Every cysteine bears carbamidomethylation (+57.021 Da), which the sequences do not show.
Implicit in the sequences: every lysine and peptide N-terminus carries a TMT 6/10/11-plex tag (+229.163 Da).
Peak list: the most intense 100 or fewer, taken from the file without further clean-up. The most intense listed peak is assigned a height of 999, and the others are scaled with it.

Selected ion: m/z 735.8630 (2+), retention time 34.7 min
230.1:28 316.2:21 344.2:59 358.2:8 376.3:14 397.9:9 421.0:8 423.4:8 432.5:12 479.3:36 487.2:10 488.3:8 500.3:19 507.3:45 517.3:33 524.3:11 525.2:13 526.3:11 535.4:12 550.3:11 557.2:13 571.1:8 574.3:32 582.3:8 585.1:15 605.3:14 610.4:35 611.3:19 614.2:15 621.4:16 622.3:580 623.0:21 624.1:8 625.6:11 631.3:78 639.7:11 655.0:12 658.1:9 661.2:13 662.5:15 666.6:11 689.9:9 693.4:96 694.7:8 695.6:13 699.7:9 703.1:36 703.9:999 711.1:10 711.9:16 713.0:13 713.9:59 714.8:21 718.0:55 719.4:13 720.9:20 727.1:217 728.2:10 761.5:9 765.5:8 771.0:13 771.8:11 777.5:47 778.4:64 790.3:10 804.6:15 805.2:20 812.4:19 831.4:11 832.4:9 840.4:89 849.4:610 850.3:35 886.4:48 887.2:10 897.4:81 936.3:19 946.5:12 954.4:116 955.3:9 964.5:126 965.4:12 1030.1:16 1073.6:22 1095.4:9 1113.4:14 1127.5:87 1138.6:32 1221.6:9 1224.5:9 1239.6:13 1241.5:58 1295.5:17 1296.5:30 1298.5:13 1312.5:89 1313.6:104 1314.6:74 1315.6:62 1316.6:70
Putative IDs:
1. NYDAFGGPSTGR, very high
PTMs: only the fixed ones
Monoisotopic mass: 1469.7102 Da
Matched intensity: 49%
Bond coverage: 9 of 11
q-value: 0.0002
Protein: DBIRD complex subunit ZNF326 (ZNF326, Q5BKZ1)
Residues: 189-200
Observed mass: 1469.711 Da
Residues the ladder does not order: P8-S9, T10-G11
Interpreted peaks: [(849.4, "y9"), (622.3, "b3"), (727.1, "parent-H2O++"), (964.5, "y10"), (954.4, "b7"), (693.4, "b4"), (840.4, "b5"), (1127.5, "y11"), (897.4, "b6"), (631.3, "y7"), (778.4, "y8"), (344.2, "b1"), (507.3, "b2"), (479.3, "a2"), (850.3, "y9 iso1"), (517.3, "y5"), (574.3, "y6"), (1138.6, "b9"), (1296.5, "b11"), (965.4, "y10 iso1"), (955.3, "b7 iso1")]

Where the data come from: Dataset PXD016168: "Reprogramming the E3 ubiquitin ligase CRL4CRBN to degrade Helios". Biological source: Homo sapiens. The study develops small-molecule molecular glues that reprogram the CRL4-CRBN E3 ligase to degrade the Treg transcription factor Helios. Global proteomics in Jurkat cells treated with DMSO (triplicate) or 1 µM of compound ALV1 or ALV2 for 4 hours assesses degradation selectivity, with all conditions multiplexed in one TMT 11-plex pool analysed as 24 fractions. Digest: trypsin. The instrument was Orbitrap Fusion Lumos, and the fragmentation method was CID. MS2 resolution: low (0.5 m/z tolerance).